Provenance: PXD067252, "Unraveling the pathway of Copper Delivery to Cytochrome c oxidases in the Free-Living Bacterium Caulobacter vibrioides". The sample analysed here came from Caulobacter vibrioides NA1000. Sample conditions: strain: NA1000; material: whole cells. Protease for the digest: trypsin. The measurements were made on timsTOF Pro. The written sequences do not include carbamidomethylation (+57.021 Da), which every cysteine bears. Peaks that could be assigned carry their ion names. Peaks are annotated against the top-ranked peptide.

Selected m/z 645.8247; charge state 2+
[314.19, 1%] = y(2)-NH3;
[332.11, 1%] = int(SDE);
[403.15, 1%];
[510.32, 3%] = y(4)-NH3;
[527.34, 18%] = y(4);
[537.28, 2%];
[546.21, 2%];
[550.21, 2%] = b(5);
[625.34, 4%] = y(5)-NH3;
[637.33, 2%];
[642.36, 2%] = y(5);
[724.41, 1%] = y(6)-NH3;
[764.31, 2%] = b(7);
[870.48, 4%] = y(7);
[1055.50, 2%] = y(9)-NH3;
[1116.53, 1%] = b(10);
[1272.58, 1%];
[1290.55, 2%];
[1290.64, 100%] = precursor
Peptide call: AFSDEVDPVRR (0.99)
Elemental formula: C55H87N17O19 | Calculated monoisotopic mass: 1289.6364 Da | Explained intensity: 93% | Cleavages seen: 5 of 10 | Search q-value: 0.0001 | Protein match: Uncharacterized protein YifB (chlI, A0A0H3C2V3) | Organism: Caulobacter vibrioides | Order taken from the database: A1-D4, P8-R10